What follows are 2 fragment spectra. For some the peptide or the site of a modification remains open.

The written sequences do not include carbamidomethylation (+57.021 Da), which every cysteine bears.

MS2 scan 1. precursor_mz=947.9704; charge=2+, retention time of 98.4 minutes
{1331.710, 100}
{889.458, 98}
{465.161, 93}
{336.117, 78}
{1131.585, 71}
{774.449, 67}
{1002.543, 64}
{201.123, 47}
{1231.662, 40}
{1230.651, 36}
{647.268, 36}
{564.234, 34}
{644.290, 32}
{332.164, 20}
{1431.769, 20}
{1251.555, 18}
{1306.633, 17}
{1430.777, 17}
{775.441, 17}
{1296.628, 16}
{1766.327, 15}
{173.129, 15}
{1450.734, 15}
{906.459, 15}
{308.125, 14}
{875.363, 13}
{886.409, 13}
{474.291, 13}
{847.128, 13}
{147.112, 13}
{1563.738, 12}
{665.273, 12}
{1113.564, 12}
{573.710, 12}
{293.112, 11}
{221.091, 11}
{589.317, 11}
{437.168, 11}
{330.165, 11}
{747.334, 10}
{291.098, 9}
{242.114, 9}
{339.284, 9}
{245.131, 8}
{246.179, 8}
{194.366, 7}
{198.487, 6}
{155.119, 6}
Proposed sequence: DGYEVTVEIN(+0.98)GKDEVVK
Certainty: leaning, 80%
Peak annotations: 147.112 y1; 173.129 internal VT-28; 201.123 internal VT; 221.091 internal GY; 246.179 y2; 293.112 internal YE; 308.125 a3; 330.165 internal EVT; 336.117 b3; 437.168 a4; 465.161 b4; 474.291 y4; 564.234 b5; 589.317 y5; 647.268 b6-18; 665.273 b6; 875.363 b8-18; 889.458 y8; 1002.543 y9; 1113.564 y10-18; 1131.585 y10; 1230.651 y11; 1231.662 y11 M+1; 1331.710 y12; 1430.777 y13; 1431.769 y13 M+1

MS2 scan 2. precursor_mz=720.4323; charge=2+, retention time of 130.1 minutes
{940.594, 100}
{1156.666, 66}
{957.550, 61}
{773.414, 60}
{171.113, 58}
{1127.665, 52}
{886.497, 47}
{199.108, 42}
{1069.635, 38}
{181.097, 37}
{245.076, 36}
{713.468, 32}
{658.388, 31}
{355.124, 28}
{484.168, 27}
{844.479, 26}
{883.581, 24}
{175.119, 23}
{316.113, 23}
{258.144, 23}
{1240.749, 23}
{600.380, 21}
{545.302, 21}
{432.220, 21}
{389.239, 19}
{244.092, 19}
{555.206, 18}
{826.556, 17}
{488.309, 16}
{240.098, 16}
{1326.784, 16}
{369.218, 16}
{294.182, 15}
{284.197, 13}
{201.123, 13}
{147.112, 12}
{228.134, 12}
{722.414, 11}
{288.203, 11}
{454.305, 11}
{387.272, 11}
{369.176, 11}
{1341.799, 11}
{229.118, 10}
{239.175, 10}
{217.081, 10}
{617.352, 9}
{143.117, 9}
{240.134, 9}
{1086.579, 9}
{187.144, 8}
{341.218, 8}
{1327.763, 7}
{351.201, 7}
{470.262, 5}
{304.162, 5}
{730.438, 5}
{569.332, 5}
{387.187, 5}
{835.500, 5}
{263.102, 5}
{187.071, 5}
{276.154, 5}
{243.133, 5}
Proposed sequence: IGLSEGGLLNVVLR
Certainty: tentative, 60%
Other contenders: PTIGLLNLEVLEK picked at isotope +1, tentative, 40%
Peak annotations (best match): 143.117 a2; 171.113 b2; 175.119 y1; 228.134 internal GGL; 240.134 internal GLS-18; 244.092 internal EGG; 258.144 internal GLS; 284.197 b3; 288.203 y2; 341.218 internal LLN; 387.187 internal GLSE; 387.272 y3; 600.380 y5; 713.468 y6; 826.556 y7; 883.581 y8; 940.594 y9; 1069.635 y10; 1156.666 y11; 1326.784 y13

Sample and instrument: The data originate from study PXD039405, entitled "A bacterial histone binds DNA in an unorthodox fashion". Enzyme: trypsin. Dissociation method: HCD.